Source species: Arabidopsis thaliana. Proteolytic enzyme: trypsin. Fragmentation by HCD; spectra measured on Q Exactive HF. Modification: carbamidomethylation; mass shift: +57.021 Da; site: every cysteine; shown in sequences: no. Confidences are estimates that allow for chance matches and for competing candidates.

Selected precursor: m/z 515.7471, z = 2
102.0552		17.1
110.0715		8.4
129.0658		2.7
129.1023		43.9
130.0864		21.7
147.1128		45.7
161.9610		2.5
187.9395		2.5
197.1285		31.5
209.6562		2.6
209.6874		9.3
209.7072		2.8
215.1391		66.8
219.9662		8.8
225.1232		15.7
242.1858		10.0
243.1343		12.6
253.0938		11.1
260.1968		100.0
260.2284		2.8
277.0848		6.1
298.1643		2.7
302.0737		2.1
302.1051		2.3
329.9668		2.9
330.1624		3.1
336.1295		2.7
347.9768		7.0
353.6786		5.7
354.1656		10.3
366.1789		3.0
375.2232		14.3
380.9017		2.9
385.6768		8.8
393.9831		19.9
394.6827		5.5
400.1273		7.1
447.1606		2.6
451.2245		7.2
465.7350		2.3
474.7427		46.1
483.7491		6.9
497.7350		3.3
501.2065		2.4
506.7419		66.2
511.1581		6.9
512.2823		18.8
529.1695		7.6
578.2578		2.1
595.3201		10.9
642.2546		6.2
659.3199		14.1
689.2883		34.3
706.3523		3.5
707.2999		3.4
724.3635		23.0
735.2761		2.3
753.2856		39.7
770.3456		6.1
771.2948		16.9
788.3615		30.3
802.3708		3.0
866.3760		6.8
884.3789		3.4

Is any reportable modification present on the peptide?
Yes. Modification(s): oxidation on M4.

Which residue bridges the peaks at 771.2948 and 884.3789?
Taking the difference yields 113.0841, in agreement with leucine or isoleucine (L/I), residue mass 113.0841.

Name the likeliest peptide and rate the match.
ELEM(+15.99)HDLK - 99%

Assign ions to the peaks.
- y1, 147.1128
- y2, 260.1968
- y3, 375.2232
- y4, 512.2823
- y5, 659.3199
- y5++, 330.1624
- y6, 788.3615
- y6++, 394.6827
- y7++, 451.2245
- b2, 243.1343
- b6, 771.2948
- b7, 884.3789
- y1-H2O, 129.1023
- y1-NH3, 130.0864
- y2-H2O, 242.1858
- y5-CH4SO, 595.3201
- y5-CH4SO++, 298.1643
- y6-CH4SO, 724.3635
- y6-H2O, 770.3456
- y6-H2O++, 385.6768
- b2-H2O, 225.1232
- b3-H2O, 354.1656
- b4-H2O, 501.2065
- b6-CH4SO, 707.2999
- b6-H2O, 753.2856
- b7-H2O, 866.3760
- a1, 102.0552
- a2, 215.1391
- p-CH4SO++, 483.7491
- p-H2O++, 506.7419
- HD internal, 253.0938
- EM(+15.99) internal, 277.0848
- HDL internal, 366.1789
- M(+15.99)HD internal, 400.1273
- EM(+15.99)HD internal, 529.1695
- immonium H, 110.0715

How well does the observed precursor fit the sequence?
Theoretical m/z 515.7473; mass error -0.4 ppm.